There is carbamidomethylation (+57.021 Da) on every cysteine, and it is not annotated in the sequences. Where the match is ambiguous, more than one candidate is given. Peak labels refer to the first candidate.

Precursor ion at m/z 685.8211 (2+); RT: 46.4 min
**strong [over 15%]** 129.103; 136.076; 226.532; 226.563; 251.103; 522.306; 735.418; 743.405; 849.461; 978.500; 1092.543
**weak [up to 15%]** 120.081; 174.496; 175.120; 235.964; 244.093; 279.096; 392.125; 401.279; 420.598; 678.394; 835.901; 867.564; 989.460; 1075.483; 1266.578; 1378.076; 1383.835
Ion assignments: [(251.103, "a2"), (849.461, "y8"), (735.418, "y7"), (522.306, "y4"), (136.076, "Imm-Y"), (978.500, "y9"), (1092.543, "y10"), (678.394, "y6"), (175.120, "y1"), (279.096, "b2"), (244.093, "NE internal"), (120.081, "Imm-F")]
Top candidate: DYNENGGVFVTR
Probability: 99%
Mods: none; Formula: C59H87N17O21; Intensity explained: 44%; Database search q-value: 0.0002; Stretches of unproven order: D1-Y2, G7-V8, F9-T11

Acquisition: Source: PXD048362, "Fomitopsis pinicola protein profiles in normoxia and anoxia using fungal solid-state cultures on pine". Material from Fomitopsis pinicola was analysed. Proteolysis was carried out with trypsin. MS used: Orbitrap Exploris 480.